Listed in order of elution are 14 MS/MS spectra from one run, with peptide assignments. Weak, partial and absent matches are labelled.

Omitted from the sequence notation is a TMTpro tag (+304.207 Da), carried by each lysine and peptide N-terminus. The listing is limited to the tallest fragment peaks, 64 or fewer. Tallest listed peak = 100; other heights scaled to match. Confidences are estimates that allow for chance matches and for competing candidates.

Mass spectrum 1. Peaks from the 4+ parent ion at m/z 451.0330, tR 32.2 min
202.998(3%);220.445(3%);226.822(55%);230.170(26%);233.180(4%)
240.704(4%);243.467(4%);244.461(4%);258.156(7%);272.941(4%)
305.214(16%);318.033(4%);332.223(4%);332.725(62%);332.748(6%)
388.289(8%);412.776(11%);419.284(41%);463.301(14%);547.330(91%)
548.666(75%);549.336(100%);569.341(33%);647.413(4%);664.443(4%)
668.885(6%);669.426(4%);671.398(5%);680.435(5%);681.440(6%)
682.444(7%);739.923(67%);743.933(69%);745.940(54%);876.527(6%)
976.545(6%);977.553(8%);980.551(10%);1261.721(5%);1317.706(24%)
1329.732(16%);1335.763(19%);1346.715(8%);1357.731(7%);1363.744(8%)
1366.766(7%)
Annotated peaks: 305.214 (intact tag), 332.725 (y3++), 412.776 (b2++), 463.301 (b3++), 569.341 (b5++), 647.413 (y3-NH3+), 664.443 (y3+), 876.527 (y5+)
Potential peptides:
#1 SKTPDKGR, probability 40%
#2 something unlisted, probability 60%

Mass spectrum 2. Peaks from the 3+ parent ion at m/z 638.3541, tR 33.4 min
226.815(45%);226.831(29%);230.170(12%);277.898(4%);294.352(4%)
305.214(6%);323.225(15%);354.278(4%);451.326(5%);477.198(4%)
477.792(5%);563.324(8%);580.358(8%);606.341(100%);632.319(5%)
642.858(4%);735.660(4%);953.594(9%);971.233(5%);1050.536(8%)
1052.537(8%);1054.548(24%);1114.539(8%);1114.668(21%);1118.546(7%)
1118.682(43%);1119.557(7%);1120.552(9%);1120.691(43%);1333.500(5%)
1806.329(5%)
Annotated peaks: -
Potential peptides: unidentified

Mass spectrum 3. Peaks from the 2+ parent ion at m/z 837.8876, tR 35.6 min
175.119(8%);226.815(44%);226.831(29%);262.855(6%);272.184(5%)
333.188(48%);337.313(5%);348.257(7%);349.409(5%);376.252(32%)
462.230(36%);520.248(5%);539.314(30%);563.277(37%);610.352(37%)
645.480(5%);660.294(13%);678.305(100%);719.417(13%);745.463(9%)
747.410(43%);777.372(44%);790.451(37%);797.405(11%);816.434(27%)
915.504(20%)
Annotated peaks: -
Potential peptides: unassigned

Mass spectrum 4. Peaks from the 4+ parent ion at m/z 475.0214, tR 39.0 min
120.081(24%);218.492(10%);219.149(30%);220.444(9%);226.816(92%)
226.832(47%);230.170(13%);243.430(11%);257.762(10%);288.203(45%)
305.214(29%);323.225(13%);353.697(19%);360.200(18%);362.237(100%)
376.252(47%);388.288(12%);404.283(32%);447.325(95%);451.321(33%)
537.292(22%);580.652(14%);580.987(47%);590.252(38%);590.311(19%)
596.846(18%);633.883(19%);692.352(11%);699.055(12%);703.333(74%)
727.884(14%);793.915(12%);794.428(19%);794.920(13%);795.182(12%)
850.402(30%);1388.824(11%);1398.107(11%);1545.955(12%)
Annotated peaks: -
Potential peptides: no peptide assigned

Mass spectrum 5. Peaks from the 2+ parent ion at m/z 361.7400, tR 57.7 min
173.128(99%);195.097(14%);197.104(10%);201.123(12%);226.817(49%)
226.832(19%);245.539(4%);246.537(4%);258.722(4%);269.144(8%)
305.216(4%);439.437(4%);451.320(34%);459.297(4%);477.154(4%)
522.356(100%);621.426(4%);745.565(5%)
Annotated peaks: -
Potential peptides: unassigned

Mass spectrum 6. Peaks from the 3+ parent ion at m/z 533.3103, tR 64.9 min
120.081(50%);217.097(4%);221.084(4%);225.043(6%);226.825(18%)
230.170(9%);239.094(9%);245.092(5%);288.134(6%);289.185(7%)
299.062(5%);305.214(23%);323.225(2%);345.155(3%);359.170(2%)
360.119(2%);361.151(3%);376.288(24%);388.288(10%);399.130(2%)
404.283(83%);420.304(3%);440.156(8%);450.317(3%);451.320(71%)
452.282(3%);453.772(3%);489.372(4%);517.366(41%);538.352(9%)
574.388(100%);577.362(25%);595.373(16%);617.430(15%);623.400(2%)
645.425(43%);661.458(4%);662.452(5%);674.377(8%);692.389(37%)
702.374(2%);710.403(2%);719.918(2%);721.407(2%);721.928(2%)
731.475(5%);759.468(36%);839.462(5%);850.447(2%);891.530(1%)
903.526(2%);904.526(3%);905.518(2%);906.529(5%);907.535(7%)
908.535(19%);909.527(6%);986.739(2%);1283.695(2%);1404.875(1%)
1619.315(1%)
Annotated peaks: -
Potential peptides: not identified

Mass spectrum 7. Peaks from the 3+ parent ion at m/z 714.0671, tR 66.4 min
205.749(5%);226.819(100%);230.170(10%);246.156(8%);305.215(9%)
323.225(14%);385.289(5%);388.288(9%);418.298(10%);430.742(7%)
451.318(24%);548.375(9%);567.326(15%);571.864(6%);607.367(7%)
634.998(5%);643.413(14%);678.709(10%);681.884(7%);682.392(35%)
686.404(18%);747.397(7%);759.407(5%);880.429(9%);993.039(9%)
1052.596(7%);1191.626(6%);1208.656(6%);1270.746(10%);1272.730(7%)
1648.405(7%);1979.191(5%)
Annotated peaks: -
Potential peptides: unidentified

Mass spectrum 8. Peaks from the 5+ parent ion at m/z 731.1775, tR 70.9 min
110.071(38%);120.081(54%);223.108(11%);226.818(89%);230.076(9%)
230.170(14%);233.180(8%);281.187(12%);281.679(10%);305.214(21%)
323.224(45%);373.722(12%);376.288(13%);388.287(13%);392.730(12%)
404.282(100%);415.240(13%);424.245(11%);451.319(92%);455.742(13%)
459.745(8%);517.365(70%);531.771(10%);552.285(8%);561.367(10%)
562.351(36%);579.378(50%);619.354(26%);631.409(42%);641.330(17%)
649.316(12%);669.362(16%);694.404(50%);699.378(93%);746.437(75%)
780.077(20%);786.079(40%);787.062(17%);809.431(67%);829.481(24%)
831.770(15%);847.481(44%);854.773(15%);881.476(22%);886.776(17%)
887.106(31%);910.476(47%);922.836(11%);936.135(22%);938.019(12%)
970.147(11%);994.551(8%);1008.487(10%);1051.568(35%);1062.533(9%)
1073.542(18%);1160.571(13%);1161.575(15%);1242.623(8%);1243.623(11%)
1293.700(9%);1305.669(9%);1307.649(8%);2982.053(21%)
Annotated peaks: -
Potential peptides: unknown

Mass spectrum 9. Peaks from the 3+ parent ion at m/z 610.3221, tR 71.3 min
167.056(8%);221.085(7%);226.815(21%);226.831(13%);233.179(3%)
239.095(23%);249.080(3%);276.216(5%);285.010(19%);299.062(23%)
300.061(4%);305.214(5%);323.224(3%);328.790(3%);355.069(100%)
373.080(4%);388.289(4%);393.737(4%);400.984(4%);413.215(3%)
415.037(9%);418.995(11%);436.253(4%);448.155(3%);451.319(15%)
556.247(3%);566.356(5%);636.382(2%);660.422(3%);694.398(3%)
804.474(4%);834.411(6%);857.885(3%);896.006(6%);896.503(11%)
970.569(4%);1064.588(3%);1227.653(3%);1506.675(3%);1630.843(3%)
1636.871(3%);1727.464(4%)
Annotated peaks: -
Potential peptides: unidentified

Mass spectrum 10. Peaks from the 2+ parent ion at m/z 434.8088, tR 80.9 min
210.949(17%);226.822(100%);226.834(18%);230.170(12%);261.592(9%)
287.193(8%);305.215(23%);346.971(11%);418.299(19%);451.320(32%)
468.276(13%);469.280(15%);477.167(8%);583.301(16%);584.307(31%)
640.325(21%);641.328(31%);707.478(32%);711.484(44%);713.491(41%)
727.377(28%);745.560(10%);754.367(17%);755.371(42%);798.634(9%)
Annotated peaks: -
Potential peptides: no peptide assigned

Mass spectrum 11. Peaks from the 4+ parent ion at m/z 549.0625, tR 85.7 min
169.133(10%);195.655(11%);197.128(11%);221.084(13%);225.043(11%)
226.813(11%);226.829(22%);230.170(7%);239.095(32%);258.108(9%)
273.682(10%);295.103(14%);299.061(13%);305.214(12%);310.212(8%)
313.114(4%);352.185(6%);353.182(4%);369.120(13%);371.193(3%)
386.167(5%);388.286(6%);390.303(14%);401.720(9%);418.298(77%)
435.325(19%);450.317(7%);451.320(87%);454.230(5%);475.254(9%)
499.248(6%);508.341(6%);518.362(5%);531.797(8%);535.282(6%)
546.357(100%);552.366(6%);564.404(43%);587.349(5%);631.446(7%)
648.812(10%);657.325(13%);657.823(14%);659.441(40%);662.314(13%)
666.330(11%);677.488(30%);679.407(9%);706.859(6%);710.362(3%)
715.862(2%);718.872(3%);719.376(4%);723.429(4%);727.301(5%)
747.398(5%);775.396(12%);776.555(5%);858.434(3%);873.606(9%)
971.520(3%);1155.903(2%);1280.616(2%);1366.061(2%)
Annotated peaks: -
Potential peptides: unidentified

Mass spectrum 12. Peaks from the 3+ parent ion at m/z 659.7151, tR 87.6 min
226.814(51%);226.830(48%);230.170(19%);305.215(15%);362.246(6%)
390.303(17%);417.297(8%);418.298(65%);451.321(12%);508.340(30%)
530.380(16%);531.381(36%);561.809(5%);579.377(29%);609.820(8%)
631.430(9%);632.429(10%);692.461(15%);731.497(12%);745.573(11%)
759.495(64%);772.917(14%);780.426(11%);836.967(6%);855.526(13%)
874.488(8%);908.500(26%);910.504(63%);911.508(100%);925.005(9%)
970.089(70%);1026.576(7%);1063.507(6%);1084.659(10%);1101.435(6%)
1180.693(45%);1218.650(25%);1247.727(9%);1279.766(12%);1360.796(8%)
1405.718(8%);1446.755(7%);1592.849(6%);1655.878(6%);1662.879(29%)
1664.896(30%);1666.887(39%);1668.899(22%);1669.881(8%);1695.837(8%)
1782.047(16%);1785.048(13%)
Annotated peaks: 305.215 (intact tag), 390.303 (a1+), 418.298 (b1+), 451.321 (y1+), 508.340 (y2+), 579.377 (y3+), 692.461 (y4+), 780.426 (y12++), 855.526 (y5+)
Potential peptides:
#1 IAMSQLSSYIAGK, probability 85%
#2 something unlisted, probability 15%

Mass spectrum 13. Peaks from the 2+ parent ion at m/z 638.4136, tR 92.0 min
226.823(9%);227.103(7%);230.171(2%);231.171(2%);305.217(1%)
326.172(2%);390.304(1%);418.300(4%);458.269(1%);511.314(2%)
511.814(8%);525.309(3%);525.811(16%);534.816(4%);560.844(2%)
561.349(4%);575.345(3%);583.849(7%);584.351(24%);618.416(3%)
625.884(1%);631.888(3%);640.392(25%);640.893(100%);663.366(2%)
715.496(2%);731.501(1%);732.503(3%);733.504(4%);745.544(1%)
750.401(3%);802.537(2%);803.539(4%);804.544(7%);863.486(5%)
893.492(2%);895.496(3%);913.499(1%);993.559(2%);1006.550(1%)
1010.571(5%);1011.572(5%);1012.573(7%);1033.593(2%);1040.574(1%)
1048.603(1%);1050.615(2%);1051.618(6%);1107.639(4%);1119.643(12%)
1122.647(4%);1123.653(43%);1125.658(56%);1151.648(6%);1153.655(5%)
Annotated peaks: -
Potential peptides: unassigned

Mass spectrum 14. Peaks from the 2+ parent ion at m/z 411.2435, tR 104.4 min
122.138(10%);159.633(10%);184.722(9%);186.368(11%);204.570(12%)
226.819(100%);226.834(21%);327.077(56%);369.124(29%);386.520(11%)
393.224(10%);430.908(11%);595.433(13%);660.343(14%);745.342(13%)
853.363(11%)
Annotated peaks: -
Potential peptides: unknown

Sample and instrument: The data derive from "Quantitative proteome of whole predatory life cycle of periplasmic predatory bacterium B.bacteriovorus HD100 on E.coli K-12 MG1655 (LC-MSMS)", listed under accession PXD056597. Taxon: Bdellovibrio bacteriovorus HD100. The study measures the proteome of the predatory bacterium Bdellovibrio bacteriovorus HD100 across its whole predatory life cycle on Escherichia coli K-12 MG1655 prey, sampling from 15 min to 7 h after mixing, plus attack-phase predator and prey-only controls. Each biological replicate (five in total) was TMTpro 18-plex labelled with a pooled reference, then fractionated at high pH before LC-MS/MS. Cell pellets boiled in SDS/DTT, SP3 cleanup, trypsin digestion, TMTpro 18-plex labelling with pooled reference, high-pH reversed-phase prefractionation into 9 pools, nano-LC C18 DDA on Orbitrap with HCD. Sample conditions: strain: HD100 and K-12 MG1655; material: cell pellet; genotype: wild type; medium: Ca/HEPES buffer. The digest was prepared with trypsin. Instrument: Orbitrap Fusion Lumos.